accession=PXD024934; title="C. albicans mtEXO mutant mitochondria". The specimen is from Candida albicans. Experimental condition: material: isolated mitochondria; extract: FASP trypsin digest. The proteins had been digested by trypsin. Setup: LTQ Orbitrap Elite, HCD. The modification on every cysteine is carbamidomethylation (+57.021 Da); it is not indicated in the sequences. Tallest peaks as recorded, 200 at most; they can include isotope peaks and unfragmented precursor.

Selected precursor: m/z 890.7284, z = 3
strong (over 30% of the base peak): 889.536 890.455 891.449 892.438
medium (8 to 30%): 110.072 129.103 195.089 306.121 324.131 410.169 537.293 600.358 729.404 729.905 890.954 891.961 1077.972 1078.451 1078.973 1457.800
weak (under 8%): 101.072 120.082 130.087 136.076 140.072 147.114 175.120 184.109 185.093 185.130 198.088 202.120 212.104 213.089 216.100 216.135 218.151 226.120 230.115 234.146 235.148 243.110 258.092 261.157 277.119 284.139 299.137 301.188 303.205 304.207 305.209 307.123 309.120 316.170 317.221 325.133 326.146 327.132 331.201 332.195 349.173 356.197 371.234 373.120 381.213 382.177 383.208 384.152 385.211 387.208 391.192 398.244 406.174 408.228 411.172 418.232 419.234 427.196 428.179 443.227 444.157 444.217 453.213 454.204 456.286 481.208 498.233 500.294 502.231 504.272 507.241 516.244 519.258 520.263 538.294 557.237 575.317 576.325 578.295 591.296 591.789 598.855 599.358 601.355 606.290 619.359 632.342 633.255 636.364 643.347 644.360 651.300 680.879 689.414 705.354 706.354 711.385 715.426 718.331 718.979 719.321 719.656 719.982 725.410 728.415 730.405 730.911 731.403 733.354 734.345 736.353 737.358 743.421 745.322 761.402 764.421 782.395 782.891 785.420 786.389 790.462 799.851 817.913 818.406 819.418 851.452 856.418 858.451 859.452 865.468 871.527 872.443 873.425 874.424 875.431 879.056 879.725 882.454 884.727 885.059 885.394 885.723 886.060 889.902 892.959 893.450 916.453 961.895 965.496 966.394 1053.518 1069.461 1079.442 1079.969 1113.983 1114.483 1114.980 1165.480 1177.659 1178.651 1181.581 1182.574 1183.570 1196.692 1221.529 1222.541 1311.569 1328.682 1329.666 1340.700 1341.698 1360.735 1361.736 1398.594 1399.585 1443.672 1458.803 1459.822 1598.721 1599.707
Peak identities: 147.114 y(1) +K, 234.146 y(2) +S, 349.173 y(3) +D, 507.241 y(5) +SA, 736.353 y(7) +QT, 966.394 y(9) +DD, 1311.569 y(12) +GCK, 1398.594 y(13) +S, 1598.721 y(15) +SL, 799.851 y(15)^2, 1077.972 y(20)^2, 230.115 b(2) +QT, 516.244 b(5) +NTA, 129.103 y(1)-H2O, 130.087 y(1)-NH3, 216.135 y(2)-H2O, 718.331 y(7)-H2O, 719.321 y(7)-NH3, 1069.461 y(20)-NH3^2, 212.104 b(2)-H2O, 213.089 b(2)-NH3, 326.146 b(3)-H2O, 327.132 b(3)-NH3, 427.196 b(4)-H2O, 428.179 b(4)-NH3, 498.233 b(5)-H2O, 101.072 a(1), 202.120 a(2), 884.727 p-H2O^3, 235.148 y(2) isotope, 737.358 y(7) isotope, 885.059 p-H2O^3 isotope, 885.394 p-H2O^3 2nd isotope, 885.723 p-H2O^3 3rd isotope
ID: QTNTAPCDAISLSGCKDDQTSADSK
Posterior probability: 90%
Modifications: only the fixed ones
Formula: C104H172N32O46S2
Precursor mass error: +3.3 ppm
Source protein: Metacaspase-1 (MCA1, Q5ANA8)
Residues: 364-388
Observed mass: 2669.163 Da
Stretches of unproven order: Q1-T2, N3-A5, P6-I10, S11-L12, G14-K16, Q19-T20, S21-A22